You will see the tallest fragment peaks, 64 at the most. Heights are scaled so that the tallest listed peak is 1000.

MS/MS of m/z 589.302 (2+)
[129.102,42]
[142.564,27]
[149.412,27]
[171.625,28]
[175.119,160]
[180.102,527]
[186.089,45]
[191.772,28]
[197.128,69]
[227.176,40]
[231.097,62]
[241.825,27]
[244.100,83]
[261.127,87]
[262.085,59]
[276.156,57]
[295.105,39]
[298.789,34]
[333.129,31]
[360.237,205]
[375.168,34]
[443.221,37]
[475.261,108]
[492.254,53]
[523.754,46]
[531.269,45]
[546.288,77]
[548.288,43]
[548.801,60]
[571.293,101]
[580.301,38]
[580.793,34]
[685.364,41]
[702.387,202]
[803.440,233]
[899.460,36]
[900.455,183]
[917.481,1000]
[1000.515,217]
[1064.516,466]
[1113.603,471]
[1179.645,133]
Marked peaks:
| m/z | ion |
|---|---|
| 175.12 | y1+ |
| 197.13 | b2-CH4SO+ |
| 261.13 | b2+ |
| 262.09 | internal M(ox)N |
| 360.24 | y3+ |
| 375.17 | b3+ |
| 475.26 | y4+ |
| 523.75 | y9-H2O++ |
| 580.30 | precursor-H2O++ |
| 580.79 | precursor-NH3++ |
| 685.36 | y6-NH3+ |
| 702.39 | y6+ |
| 803.44 | y7+ |
| 899.46 | y8-H2O+ |
| 900.46 | y8-NH3+ |
| 917.48 | y8+ |
| 1000.52 | y9-CH4SO+ |
| 1064.52 | y9+ |
Potential peptides:
  IM(ox)NTNIDGKR - very strong
Chemical formula: C47H84N16O17S | Calculated mass: 1176.5921 Da | Order taken from the database: N5-I6, G8-K9

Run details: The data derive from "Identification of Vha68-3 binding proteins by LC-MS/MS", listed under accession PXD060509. The sample derives from Drosophila melanogaster. The peptides come from proteins digested with trypsin. The instrument was Orbitrap Fusion Lumos. Processing: isotope clusters collapsed and converted to charge 1; other peaks left as measured.